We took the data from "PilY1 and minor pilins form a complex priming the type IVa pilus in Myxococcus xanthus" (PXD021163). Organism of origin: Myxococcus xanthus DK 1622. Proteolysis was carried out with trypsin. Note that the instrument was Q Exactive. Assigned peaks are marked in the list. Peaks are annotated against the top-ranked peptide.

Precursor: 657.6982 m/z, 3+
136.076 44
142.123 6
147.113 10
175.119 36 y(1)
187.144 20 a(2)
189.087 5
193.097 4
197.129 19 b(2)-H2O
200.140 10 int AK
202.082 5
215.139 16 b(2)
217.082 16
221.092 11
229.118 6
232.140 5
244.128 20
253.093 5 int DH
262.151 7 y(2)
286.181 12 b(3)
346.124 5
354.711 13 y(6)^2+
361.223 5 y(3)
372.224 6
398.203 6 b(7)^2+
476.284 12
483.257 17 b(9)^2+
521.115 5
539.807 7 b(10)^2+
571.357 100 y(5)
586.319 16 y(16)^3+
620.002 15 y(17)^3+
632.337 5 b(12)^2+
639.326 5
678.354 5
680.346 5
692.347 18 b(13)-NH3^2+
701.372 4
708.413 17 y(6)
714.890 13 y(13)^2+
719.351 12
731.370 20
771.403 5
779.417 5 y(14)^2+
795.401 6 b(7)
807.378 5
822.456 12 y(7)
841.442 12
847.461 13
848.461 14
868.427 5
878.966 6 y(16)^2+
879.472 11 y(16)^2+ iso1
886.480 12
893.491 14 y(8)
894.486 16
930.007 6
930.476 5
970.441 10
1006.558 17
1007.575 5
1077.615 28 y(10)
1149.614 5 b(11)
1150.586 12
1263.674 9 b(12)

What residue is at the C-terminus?
The residue is arginine (R).

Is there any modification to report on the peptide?
Modifications to report: none.

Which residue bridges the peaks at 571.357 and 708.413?
Observed 137.056, residue mass 137.059, matched to histidine (H).

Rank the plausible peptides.
ITAKEDHVALANHPIVSR (0.99)